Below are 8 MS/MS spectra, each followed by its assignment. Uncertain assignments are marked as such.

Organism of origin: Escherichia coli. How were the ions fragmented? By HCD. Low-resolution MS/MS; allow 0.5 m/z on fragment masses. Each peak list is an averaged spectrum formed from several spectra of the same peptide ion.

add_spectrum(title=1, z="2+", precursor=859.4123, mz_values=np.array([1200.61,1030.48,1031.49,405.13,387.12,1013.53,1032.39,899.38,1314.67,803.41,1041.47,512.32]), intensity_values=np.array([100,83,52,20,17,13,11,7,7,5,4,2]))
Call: MASDLGLNPNSAGSDIR [fairly high]
Assignments: 1030.48 -> y10, 1200.61 -> y12 +GL, 405.13 -> b4, 1013.53 -> b10, 387.12 -> b4-H2O, 1031.49 -> y10 M+1

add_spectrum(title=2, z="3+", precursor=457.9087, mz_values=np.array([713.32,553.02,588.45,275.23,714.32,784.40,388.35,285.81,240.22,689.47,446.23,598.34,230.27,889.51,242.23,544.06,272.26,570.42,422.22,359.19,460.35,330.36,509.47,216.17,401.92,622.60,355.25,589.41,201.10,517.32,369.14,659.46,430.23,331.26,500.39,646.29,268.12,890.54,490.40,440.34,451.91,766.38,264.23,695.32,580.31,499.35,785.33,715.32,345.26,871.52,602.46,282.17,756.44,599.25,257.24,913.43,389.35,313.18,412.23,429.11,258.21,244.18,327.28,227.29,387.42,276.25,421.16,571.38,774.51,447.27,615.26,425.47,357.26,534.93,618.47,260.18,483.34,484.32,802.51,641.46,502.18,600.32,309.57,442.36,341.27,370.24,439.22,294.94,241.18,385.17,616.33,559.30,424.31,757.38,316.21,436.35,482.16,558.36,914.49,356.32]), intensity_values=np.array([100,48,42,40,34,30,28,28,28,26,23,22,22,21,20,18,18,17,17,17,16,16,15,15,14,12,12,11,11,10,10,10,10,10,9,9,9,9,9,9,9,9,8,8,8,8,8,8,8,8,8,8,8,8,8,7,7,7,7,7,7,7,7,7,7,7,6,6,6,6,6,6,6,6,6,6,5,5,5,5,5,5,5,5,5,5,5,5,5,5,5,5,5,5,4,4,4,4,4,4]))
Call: E[Glu->pyro-Glu]GVSKDDAEALKK [high]
Assignments: 275.23 -> y2 +KK, 388.35 -> y3 +L, 230.27 -> y4++ +A, 588.45 -> y5 +E, 659.46 -> y6 +A, 330.36 -> y6++, 774.51 -> y7 +D, 889.51 -> y8 +D, 509.47 -> y9++ +K, 553.02 -> y10++ +S, 602.46 -> y11++ +V, 268.12 -> b3 +E[Glu->pyro-Glu]GV, 355.25 -> b4 +S, 483.34 -> b5 +K, 242.23 -> b5++, 598.34 -> b6 +D, 713.32 -> b7 +D, 357.26 -> b7++, 784.40 -> b8 +A, 913.43 -> b9 +E, 257.24 -> y2-H2O, 442.36 -> y4-NH3, 570.42 -> y5-H2O, 580.31 -> b6-H2O, 695.32 -> b7-H2O, 766.38 -> b8-H2O, 240.22 -> a3, 389.35 -> y3 M+1, 589.41 -> y5 M+1, 599.25 -> b6 M+1, 714.32 -> b7 M+1, 785.33 -> b8 M+1, 890.54 -> y8 M+1, 914.49 -> b9 M+1

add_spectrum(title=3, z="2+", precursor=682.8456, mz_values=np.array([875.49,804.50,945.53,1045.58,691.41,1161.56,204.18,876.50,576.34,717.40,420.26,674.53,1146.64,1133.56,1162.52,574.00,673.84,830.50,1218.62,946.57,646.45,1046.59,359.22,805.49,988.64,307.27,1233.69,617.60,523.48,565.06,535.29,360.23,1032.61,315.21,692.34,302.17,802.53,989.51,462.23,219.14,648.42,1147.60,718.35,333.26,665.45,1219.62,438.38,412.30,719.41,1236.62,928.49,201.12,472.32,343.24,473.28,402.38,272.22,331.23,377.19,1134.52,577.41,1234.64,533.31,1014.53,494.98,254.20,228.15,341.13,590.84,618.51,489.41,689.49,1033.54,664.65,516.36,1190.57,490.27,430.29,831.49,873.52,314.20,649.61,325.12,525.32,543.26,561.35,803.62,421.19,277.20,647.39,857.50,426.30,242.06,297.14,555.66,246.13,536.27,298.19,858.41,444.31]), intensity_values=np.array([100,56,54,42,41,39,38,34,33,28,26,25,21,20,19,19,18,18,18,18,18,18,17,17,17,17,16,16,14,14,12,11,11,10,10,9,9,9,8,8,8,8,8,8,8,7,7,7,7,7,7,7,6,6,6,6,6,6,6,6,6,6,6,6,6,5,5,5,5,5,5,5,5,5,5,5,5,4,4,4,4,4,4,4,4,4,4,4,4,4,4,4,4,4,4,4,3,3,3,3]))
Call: MSTGLALDSEGKR [high]
Assignments: 489.41 -> y4, 576.34 -> y5 +S, 691.41 -> y6 +D, 804.50 -> y7 +L, 875.49 -> y8 +A, 988.64 -> y9 +L, 1045.58 -> y10 +G, 523.48 -> y10++, 1146.64 -> y11 +T, 574.00 -> y11++, 1233.69 -> y12 +S, 617.60 -> y12++, 219.14 -> b2 +MS, 377.19 -> b4 +TG, 561.35 -> b6 +LA, 1190.57 -> b12, 343.24 -> y3-NH3, 857.50 -> y8-H2O, 565.06 -> y11-H2O++, 201.12 -> b2-H2O, 302.17 -> b3-H2O, 359.22 -> b4-H2O, 543.26 -> b6-H2O, 462.23 -> a5, 533.31 -> a6, 646.45 -> a7, 673.84 -> prec-H2O++, 577.41 -> y5 M+1, 692.34 -> y6 M+1, 805.49 -> y7 M+1, 989.51 -> y9 M+1, 1046.59 -> y10 M+1, 1147.60 -> y11 M+1, 1234.64 -> y12 M+1

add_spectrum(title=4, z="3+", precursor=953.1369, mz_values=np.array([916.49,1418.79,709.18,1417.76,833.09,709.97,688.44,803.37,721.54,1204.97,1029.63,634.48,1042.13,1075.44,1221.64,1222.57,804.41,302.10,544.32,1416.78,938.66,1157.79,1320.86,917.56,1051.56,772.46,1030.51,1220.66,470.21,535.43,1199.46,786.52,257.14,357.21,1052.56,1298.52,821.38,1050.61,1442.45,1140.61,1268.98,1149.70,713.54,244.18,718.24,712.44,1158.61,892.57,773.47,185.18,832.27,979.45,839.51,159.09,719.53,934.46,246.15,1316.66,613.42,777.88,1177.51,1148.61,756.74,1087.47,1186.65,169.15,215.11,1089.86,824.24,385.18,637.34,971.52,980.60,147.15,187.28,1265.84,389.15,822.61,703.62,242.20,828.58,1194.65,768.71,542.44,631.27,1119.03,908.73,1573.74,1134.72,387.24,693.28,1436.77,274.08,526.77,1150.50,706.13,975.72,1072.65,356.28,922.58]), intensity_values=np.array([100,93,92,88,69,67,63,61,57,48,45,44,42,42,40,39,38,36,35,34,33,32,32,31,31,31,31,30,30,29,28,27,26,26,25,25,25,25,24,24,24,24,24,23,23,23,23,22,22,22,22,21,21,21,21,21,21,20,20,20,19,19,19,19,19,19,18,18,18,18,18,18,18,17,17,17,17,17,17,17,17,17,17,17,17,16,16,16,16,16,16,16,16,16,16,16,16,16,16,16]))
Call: QSNGLHGDYDVESGLQQLLDGSGLQVK [high]
Assignments: 147.15 -> y1 +K, 246.15 -> y2 +V, 244.18 -> y4++ +LQ, 544.32 -> y5 +G, 631.27 -> y6 +S, 688.44 -> y7 +G, 803.37 -> y8 +D, 916.49 -> y9 +L, 1029.63 -> y10 +L, 387.24 -> b4, 637.34 -> b6 +LH, 1087.47 -> b10, 971.52 -> b18++, 356.28 -> y3-H2O, 357.21 -> y3-NH3, 613.42 -> y6-H2O, 1140.61 -> y11-NH3, 719.53 -> y14-H2O++, 1298.52 -> b12-NH3, 721.54 -> b14-H2O++, 777.88 -> b15-H2O++, 1148.61 -> b22-H2O++, 302.10 -> a3, 1157.79 -> b22++ or y11, 804.41 -> y8 M+1, 917.56 -> y9 M+1, 1030.51 -> y10 M+1

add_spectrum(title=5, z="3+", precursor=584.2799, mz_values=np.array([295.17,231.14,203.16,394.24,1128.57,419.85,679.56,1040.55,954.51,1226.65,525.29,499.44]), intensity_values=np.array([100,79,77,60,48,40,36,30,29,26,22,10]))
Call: FM[Oxidation]VMVSSN[Deamidated]GGQQHIAK [fairly high]
Assignments: 419.85 -> y8++, 1040.55 -> y10 +SN[Deamidated], 1226.65 -> y12 +VS, 679.56 -> y13++ +M, 295.17 -> b2 +FM[Oxidation], 394.24 -> b3 +V, 525.29 -> b4 +M

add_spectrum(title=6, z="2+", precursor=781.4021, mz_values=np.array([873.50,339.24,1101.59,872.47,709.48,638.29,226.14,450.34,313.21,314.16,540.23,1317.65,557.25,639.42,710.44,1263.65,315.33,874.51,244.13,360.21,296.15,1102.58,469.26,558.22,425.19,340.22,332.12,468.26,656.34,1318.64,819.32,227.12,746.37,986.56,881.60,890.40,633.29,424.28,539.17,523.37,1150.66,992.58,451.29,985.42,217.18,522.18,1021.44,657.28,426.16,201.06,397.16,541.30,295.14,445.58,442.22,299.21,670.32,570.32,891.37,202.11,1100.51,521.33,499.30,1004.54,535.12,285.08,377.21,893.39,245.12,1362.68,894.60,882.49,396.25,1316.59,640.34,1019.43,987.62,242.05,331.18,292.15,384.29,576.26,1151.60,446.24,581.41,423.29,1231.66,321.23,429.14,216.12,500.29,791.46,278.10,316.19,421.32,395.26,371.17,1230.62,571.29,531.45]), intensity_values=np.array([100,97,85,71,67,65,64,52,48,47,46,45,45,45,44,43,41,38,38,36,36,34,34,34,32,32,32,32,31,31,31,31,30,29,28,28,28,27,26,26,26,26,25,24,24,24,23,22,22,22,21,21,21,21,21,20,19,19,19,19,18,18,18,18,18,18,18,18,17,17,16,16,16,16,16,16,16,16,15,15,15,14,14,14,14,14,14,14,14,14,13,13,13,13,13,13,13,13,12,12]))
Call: QAVLEQFLGTN[Deamidated]GQR [fairly high]
Assignments: 360.21 -> y3 +GQR, 576.26 -> y5 +TN[Deamidated], 633.29 -> y6 +G, 746.37 -> y7 +L, 893.39 -> y8 +F, 1021.44 -> y9 +Q, 1150.66 -> y10 +E, 1263.65 -> y11 +L, 1362.68 -> y12 +V, 299.21 -> b3 +QAV, 986.56 -> b9, 285.08 -> y2-H2O, 395.26 -> b4-NH3, 523.37 -> b5-H2O, 384.29 -> a4, 987.62 -> b9 M+1, 1151.60 -> y10 M+1

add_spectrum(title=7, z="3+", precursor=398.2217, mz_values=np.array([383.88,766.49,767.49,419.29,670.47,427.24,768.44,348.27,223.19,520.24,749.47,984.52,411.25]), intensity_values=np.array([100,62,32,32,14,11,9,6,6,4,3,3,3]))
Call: LPTDPHLMLR [low]
Assignments: 419.29 -> y3 +MLR, 766.49 -> y6 +PHL, 383.88 -> y6++, 427.24 -> b4, 749.47 -> y6-NH3, 767.49 -> y6 M+1

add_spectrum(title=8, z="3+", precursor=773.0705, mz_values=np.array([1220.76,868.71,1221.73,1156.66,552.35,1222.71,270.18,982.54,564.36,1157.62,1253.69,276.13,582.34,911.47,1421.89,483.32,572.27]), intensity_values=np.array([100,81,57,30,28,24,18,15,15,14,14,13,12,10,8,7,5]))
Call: AAAPATVPSMEAPAAAEISGHIVR [low]
Assignments: 1220.76 -> y12, 868.71 -> y17++, 483.32 -> b6, 582.34 -> b7 +V, 564.36 -> b7-H2O or y5-NH3, 1221.73 -> y12 M+1